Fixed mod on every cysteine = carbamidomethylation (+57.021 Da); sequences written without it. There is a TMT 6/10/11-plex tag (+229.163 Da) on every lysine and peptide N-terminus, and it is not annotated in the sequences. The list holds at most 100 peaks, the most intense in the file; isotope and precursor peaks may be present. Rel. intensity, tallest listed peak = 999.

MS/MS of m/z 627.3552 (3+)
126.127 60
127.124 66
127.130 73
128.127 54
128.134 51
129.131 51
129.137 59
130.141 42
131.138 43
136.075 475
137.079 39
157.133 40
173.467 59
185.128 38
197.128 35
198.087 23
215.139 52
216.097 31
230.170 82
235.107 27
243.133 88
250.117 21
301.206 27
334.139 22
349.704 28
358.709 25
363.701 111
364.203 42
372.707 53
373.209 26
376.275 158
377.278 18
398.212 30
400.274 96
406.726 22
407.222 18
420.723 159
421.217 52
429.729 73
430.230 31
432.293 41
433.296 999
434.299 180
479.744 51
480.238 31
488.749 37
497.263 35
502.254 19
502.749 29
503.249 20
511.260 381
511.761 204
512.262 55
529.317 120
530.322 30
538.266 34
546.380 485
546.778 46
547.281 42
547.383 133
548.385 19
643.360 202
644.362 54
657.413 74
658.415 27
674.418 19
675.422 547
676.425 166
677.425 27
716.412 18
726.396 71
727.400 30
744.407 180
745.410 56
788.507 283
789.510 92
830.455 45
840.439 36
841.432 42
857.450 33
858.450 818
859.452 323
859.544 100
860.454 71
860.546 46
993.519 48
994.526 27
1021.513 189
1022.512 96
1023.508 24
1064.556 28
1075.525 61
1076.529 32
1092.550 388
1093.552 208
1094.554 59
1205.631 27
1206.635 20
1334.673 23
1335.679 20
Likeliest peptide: AVENTNYAIELGK
Posterior probability: 0.99
Other candidates: none
Mods: only the fixed ones
Molecular formula: C78[13C]8H140N18[15N]2O26
Theoretical neutral mass: 1879.0457 Da
Share of listed intensity explained: 81%
Cleavages seen: 12 of 12
Species: Chaetomium thermophilum
Observed mass: 1879.044 Da
Residues the ladder does not order: none
Fragment ions: 126.127 = reporter ion, 127.124 = reporter ion, 127.130 = reporter ion, 128.127 = reporter ion, 128.134 = reporter ion, 129.131 = reporter ion, 129.137 = reporter ion, 130.141 = reporter ion, 131.138 = reporter ion, 136.075 = imm. Y, 137.079 = imm. Y 13C, 157.133 = int(AI-CO), 185.128 = int(AI), 198.087 = int(NT-H2O), 215.139 = int(IE-CO), 216.097 = int(NT), 230.170 = whole tag, 235.107 = int(YA), 243.133 = int(IE), 301.206 = b1, 376.275 = y1, 377.278 = y1 13C, 400.274 = b2, 433.296 = y2, 434.299 = y2 13C, 529.317 = b3, 530.322 = b3 13C, 546.380 = y3, 547.383 = y3 13C, 548.385 = y3 13C2, 643.360 = b4, 644.362 = b4 13C, 657.413 = y4-H2O, 658.415 = y4-H2O 13C, 675.422 = y4, 676.425 = y4 13C, 677.425 = y4 13C2, 716.412 = a5, 726.396 = b5-H2O, 727.400 = b5-H2O 13C, 744.407 = b5, 745.410 = b5 13C, 788.507 = y5, 789.510 = y5 13C, 830.455 = a6, 840.439 = b6-H2O, 858.450 = b6, 859.452 = b6 13C, 859.544 = y6, 860.454 = b6 13C2, 860.546 = y6 13C, 993.519 = a7, 994.526 = a7 13C, 1021.513 = b7, 1022.512 = b7 13C, 1023.508 = b7 13C2, 1064.556 = a8, 1075.525 = b8-NH3, 1076.529 = b8-NH3 13C, 1092.550 = b8, 1093.552 = b8 13C, 1094.554 = b8 13C2, 1205.631 = b9, 1206.635 = b9 13C, 1334.673 = b10, 1335.679 = b10 13C

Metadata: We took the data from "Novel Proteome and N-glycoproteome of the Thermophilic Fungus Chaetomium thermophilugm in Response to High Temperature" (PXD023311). The sample was prepared from Thermochaetoides thermophila. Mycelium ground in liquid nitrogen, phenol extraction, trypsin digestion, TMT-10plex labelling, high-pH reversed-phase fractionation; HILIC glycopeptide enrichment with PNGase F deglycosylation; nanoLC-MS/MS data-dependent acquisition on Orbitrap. Conditions of this sample: strain: CGMCC 3.17990; material: mycelium; medium: CCM medium; time: 3 days growth; temperature: 30, 50 and 55 °C mixed in one TMT set; fraction: 18. The proteins had been digested by trypsin. Acquisition details: instrument Q Exactive Plus, fragmentation HCD.